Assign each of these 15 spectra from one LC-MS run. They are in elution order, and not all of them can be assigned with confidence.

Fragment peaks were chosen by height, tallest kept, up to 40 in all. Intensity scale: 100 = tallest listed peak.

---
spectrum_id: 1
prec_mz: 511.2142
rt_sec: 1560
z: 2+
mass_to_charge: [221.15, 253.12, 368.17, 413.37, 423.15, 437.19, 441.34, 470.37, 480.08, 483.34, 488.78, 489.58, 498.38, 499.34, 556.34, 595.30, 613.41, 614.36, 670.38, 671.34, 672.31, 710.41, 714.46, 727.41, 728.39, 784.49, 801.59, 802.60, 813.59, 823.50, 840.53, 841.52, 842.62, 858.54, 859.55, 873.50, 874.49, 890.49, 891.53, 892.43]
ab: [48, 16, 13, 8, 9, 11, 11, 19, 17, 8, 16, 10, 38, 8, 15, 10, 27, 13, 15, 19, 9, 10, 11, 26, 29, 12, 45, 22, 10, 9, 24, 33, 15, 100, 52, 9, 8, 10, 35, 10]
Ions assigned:
221.15 → b2
498.38 → y4
499.34 → y4 isotope
613.41 → y5
614.36 → y5 isotope
714.46 → y6
784.49 → y7-NH3
801.59 → y7
802.60 → y7 isotope
858.54 → y8
859.55 → y8 isotope
873.50 → b8-NH3
890.49 → b8
Match: YGSTDHDNL (99%)

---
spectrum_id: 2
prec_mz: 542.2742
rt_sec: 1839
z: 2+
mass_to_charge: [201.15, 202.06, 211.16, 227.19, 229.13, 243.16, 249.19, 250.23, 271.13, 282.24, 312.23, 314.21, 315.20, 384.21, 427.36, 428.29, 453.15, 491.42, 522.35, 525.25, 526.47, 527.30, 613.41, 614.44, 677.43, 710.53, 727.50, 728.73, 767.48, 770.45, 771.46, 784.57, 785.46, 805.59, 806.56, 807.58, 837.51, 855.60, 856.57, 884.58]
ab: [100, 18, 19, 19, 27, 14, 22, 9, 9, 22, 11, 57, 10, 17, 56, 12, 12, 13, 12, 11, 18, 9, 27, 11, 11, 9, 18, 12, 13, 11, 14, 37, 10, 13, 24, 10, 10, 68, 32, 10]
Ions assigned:
201.15 → a2
211.16 → b2-H2O
227.19 → y2
229.13 → b2
282.24 → b3-H2O
314.21 → y3
427.36 → y4
428.29 → y4 isotope
526.47 → y5
613.41 → y6
614.44 → y6 isotope
727.50 → y7
767.48 → y8-NH3
770.45 → b8
784.57 → y8
785.46 → y8 isotope
837.51 → y9-H2O
855.60 → y9
856.57 → y9 isotope
Match: EVAGNSVISAH (99%)

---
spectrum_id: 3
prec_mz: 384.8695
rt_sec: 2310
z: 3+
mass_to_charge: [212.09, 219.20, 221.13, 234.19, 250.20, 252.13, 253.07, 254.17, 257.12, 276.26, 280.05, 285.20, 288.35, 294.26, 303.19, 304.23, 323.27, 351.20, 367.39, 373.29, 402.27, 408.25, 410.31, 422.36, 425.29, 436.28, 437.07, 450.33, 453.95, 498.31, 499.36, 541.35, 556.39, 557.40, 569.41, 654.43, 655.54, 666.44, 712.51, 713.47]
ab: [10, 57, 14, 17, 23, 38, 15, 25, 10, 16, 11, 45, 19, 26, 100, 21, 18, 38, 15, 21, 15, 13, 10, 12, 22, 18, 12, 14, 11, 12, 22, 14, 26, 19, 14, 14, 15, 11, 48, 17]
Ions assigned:
219.20 → a2
276.26 → a3
285.20 → y2-H2O
303.19 → y2
367.39 → b8-H2O^2
402.27 → y3
425.29 → y8^2
453.95 → y9^2
498.31 → b5
499.36 → y4
556.39 → y5
654.43 → b7
655.54 → y6
712.51 → y7
713.47 → y7 isotope
Match: FVGHGVGPVFH (99%)

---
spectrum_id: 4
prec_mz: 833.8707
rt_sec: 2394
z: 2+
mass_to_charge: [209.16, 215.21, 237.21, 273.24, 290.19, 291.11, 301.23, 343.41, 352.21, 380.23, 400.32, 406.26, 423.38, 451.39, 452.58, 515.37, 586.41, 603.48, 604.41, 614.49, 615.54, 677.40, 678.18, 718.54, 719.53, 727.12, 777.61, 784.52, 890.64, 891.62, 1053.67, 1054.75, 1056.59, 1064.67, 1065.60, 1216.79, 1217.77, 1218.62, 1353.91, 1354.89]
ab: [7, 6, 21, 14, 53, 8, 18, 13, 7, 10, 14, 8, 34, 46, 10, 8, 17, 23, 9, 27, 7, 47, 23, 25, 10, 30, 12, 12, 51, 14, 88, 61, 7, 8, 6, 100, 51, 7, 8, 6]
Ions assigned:
215.21 → b2
273.24 → y2-NH3
290.19 → y2
423.38 → a4
451.39 → b4
452.58 → b4 isotope
586.41 → a5 or y5-NH3
603.48 → y5
604.41 → y5 isotope
614.49 → b5
615.54 → b5 isotope
677.40 → y11^2
718.54 → y6
719.53 → y6 isotope
727.12 → y12^2
777.61 → b6
784.52 → y13^2
890.64 → y8
891.62 → y8 isotope
1053.67 → y9
1054.75 → y9 isotope
1064.67 → b9
1065.60 → b9 isotope
1216.79 → y10
1217.77 → y10 isotope
1353.91 → y11
1354.89 → y11 isotope
Match: VDVHYYGDDVVDDR (99%)

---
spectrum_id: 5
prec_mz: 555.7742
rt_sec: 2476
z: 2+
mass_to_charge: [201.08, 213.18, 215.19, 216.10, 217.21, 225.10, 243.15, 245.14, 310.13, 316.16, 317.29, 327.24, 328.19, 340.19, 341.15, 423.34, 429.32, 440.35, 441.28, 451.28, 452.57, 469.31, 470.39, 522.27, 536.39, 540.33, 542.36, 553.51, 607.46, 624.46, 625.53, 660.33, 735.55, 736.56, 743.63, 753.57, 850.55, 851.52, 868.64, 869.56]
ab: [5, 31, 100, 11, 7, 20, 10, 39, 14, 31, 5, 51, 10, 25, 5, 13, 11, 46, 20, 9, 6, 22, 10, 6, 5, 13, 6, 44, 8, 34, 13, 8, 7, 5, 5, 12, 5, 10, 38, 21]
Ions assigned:
213.18 → y2
215.19 → a2
225.10 → b2-H2O
243.15 → b2
310.13 → y3-NH3
327.24 → y3
340.19 → b3-H2O
423.34 → y4-NH3
440.35 → y4
469.31 → b4-H2O
470.39 → b4-H2O isotope
536.39 → y5-NH3
540.33 → b5-H2O
553.51 → y5
607.46 → y6-NH3
624.46 → y6
625.53 → y6 isotope
735.55 → y7-H2O
753.57 → y7
850.55 → y8-H2O
851.52 → y8-NH3
868.64 → y8
869.56 → y8 isotope
Match: EIDEALINGH (99%)

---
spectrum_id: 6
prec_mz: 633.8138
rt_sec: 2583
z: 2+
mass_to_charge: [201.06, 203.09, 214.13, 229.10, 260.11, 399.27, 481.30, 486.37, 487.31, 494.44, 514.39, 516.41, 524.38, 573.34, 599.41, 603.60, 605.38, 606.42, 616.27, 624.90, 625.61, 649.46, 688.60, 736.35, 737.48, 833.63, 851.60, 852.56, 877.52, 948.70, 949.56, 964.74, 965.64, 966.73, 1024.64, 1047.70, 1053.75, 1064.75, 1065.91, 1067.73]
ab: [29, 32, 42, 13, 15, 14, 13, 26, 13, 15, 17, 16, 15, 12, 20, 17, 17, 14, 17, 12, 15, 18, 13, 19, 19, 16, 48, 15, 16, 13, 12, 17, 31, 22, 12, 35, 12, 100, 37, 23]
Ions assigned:
203.09 → y2
214.13 → b2
399.27 → b4-NH3
624.90 → p-H2O^2
688.60 → y6
833.63 → y7-H2O
851.60 → y7
852.56 → y7 isotope
1053.75 → y9
1064.75 → b9
1065.91 → b9 isotope
Match: VNSDYKELDIA (99%)

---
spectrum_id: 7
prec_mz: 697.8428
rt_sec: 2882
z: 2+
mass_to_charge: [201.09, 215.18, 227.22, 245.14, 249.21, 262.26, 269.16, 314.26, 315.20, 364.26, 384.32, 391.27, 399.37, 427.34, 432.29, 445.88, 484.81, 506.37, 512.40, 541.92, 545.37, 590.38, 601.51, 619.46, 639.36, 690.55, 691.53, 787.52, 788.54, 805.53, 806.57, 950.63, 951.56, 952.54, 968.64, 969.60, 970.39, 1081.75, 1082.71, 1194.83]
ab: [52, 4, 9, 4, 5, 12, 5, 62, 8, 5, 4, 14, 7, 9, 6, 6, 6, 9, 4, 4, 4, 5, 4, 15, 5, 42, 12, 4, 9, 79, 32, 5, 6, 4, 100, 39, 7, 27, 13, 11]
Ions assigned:
201.09 → b2
245.14 → y2-NH3
262.26 → y2
314.26 → b3
391.27 → y3
399.37 → a4
427.34 → b4
484.81 → y8^2
506.37 → y4
590.38 → b5
601.51 → y5-H2O
619.46 → y5
690.55 → y6
691.53 → y6 isotope
787.52 → y7-H2O
788.54 → y7-NH3
805.53 → y7
806.57 → y7 isotope
950.63 → y8-H2O
951.56 → y8-NH3
952.54 → y8-NH3 isotope
968.64 → y8
969.60 → y8 isotope
1081.75 → y9
1082.71 → y9 isotope
1194.83 → y10
Match: AELLYN(+0.98)AIDESR (95%)

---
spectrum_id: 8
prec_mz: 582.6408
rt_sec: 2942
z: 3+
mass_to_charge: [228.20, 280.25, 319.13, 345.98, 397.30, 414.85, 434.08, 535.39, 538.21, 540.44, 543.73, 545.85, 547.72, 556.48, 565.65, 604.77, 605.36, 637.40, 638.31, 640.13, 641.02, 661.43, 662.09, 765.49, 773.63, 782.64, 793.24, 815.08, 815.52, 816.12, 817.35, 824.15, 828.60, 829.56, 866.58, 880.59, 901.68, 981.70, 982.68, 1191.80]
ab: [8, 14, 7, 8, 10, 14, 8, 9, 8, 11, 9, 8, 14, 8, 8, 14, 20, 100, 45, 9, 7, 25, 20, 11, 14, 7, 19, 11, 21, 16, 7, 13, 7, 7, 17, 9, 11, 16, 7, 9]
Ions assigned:
319.13 → y5^2
434.08 → y7^2
540.44 → y4
547.72 → y9^2
604.77 → y10^2
637.40 → y5
638.31 → y5 isotope
661.43 → y11^2
765.49 → y6
815.08 → y14-H2O^2
824.15 → y14^2
866.58 → y7
880.59 → b8
981.70 → b9
982.68 → b9 isotope
Match: VET(-18.01)LLNLDTKPYSDR (45%) or VE(-18.01)TLLNLDTKPYSDR (40%)
The site of the modification is ambiguous.

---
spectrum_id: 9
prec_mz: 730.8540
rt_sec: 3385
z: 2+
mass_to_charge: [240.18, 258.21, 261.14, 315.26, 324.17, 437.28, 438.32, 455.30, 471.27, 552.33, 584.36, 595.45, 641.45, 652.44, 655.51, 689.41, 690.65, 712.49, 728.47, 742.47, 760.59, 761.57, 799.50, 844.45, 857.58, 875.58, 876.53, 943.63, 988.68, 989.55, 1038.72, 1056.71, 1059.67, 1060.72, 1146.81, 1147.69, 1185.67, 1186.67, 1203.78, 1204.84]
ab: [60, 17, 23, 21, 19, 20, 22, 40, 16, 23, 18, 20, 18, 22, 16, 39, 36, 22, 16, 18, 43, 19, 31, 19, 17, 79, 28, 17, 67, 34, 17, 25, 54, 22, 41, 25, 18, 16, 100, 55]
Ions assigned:
240.18 → b3-H2O
258.21 → b3
261.14 → y2
315.26 → b4
438.32 → y8^2
455.30 → b6-H2O or b10^2
552.33 → y5
689.41 → y6
742.47 → y7-H2O
760.59 → y7
761.57 → y7 isotope
857.58 → y8-H2O
875.58 → y8
876.53 → y8 isotope
988.68 → y9
989.55 → y9 isotope
1038.72 → b11-H2O
1056.71 → b11
1059.67 → y10
1060.72 → y10 isotope
1146.81 → y11
1147.69 → y11 isotope
1185.67 → y12-H2O
1186.67 → y12-H2O isotope
1203.78 → y12
1204.84 → y12 isotope
Match: GSLGSAIDAHFGSLE (99%)

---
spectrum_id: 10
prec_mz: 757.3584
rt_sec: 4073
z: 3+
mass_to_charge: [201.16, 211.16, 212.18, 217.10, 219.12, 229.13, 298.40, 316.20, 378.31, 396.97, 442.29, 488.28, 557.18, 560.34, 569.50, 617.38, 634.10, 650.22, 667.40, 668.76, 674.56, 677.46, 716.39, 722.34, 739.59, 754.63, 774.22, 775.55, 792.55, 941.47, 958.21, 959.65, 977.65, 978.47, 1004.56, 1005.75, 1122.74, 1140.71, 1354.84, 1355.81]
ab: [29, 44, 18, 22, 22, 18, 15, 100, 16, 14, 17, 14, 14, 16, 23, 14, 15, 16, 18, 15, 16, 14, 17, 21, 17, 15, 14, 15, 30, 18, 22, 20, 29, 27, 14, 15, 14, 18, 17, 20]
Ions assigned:
201.16 → b2
219.12 → y2
316.20 → y3
396.97 → b9^2
560.34 → y5
617.38 → y6
650.22 → b7
668.76 → b14-H2O^2
674.56 → y7
792.55 → b9
1140.71 → b12
Match: TVGSTGM(+15.99)AAGQYVDLEGGPFPLS (99%)

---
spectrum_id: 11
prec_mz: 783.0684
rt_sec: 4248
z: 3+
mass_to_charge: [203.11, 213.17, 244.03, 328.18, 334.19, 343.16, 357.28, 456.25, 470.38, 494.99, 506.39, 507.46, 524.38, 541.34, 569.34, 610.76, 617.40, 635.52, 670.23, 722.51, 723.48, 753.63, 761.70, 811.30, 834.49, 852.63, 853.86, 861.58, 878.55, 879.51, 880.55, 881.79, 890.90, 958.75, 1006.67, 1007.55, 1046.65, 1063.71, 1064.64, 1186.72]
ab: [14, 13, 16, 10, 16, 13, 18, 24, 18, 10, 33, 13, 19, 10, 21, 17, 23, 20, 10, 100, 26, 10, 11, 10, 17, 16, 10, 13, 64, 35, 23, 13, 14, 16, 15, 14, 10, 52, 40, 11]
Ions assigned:
203.11 → y2
213.17 → b2
328.18 → b3
456.25 → b4
506.39 → y4
507.46 → y4 isotope
569.34 → b5
617.40 → y5-H2O
635.52 → y5
722.51 → y6
723.48 → y6 isotope
753.63 → b7
834.49 → b8-H2O
852.63 → b8
861.58 → y8-NH3
878.55 → y8
879.51 → y8 isotope
1006.67 → y9
1046.65 → y10-NH3
1063.71 → y10
1064.64 → y10 isotope
Match: LVDQLPSVFGEVGQGVSEFRPS (99%)

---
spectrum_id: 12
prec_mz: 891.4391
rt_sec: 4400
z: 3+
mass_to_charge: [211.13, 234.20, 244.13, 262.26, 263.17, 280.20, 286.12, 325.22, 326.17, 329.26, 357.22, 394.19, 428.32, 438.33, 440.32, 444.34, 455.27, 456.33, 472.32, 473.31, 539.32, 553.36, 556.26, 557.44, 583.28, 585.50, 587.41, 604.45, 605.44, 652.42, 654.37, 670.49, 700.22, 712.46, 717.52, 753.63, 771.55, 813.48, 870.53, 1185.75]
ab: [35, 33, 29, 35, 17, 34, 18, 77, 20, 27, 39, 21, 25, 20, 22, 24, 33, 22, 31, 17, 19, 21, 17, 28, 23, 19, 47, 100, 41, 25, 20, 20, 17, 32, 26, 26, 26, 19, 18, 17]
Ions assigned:
244.13 → b3
262.26 → y2-H2O
280.20 → y2
329.26 → a4
357.22 → b4
394.19 → y3
428.32 → a5
438.33 → b5-H2O
539.32 → b6-H2O
557.44 → b6
604.45 → y5
605.44 → y5 isotope
652.42 → b7-H2O
670.49 → b7
717.52 → y6
771.55 → b8
Match: ADGLVTLTPNQDQEASSEVLPINFN (90%)

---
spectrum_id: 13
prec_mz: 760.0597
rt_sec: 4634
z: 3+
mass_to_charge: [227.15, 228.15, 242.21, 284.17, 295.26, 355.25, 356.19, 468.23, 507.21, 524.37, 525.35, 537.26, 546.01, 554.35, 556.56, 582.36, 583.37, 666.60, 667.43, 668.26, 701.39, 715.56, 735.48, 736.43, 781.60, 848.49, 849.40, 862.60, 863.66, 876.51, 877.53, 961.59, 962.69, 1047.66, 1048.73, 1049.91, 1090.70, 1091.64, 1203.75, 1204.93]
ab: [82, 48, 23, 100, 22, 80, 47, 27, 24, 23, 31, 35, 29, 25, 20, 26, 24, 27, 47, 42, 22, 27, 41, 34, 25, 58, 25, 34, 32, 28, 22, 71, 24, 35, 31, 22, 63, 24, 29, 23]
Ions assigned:
227.15 → b2
295.26 → y2
524.37 → a5
546.01 → b9^2
666.60 → b11^2
715.56 → b6
862.60 → b7
876.51 → y9
961.59 → b8
962.69 → b8 isotope
1090.70 → b9
1091.64 → b9 isotope
1203.75 → b10
1204.93 → b10 isotope
Match: LLEPVYM(+15.99)VEIQAPEGALGGIY (85%)

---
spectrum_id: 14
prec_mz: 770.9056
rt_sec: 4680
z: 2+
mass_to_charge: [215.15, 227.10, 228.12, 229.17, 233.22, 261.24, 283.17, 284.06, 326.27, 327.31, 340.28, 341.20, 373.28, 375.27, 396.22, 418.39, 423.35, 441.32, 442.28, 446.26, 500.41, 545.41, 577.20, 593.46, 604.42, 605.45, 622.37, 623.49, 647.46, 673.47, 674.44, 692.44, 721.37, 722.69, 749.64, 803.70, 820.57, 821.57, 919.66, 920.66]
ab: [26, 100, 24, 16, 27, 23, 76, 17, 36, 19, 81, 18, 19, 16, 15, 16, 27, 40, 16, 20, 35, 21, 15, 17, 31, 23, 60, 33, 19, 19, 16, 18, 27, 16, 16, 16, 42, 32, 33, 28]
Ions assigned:
233.22 → a2
261.24 → b2
283.17 → y2
375.27 → b4
396.22 → y3
418.39 → a5
446.26 → b5
593.46 → b6
622.37 → y5
623.49 → y5 isotope
692.44 → b7
721.37 → y6
820.57 → b9
919.66 → b10
Match: FLGGAFVGAVPELTY (99%)

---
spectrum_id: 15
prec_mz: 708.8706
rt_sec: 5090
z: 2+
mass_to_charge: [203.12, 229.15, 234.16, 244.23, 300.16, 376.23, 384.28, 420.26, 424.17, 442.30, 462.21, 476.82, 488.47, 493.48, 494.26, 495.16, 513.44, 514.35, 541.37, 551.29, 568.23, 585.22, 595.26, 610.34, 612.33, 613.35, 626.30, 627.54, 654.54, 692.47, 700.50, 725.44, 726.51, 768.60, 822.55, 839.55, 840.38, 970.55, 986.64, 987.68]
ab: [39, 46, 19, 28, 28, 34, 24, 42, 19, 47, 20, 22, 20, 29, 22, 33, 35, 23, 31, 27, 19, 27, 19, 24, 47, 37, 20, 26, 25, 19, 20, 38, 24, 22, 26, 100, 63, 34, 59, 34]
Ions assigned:
203.12 → y2
300.16 → y3-H2O
384.28 → b4
495.16 → b5-H2O
513.44 → b5
595.26 → b6-NH3
612.33 → b6
692.47 → y6
725.44 → b7
822.55 → b8-NH3
839.55 → b8
840.38 → b8 isotope
986.64 → b9
987.68 → b9 isotope
Match: APSQEVLNFLDAL (99%)

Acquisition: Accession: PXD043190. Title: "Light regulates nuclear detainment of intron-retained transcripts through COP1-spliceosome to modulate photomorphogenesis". The biological material was derived from Arabidopsis thaliana. Experimental condition: genotype: DCS4 overexpression (Flag tag); treatment: immunoprecipitation bait DCS4 (Flag tag). Digestion of the proteins employed trypsin. Mass spectrometer Orbitrap Fusion, fragmentation HCD. MS2 resolution: low (0.5 m/z tolerance).